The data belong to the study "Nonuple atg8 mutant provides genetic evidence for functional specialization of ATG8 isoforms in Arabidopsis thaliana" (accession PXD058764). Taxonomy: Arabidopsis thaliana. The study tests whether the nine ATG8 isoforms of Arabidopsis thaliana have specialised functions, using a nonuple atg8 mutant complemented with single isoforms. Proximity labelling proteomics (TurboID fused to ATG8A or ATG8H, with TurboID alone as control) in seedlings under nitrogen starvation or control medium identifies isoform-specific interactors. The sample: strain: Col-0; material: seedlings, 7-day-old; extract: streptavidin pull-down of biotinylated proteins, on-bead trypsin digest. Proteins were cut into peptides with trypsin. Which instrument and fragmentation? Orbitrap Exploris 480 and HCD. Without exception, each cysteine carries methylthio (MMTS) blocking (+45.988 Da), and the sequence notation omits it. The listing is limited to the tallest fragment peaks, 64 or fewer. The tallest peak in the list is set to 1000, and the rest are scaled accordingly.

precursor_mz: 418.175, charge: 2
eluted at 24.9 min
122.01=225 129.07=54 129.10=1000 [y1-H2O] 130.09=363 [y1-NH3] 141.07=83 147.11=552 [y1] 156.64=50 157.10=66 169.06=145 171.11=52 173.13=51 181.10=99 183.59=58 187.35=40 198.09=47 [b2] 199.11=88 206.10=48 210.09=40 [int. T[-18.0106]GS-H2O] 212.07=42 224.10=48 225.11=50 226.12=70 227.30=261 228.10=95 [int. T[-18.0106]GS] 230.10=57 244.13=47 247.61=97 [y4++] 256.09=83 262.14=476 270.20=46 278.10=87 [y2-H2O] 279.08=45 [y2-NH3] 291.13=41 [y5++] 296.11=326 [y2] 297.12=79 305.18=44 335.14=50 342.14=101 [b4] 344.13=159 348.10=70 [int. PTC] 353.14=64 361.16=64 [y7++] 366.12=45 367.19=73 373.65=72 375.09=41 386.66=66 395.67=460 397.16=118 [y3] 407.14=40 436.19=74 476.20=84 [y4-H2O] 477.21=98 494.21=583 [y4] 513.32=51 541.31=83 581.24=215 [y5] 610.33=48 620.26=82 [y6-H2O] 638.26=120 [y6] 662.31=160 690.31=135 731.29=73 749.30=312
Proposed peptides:
#1 NT[-18.0106]GSPTCK (confidence 90%)
Modifications: dehydration on T2 | Monoisotopic mass: 834.3364 Da | Explained intensity: 48% | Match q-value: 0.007 | Taxon: Arabidopsis thaliana | Measured neutral mass: 834.335 Da | Order not shown by the fragments: none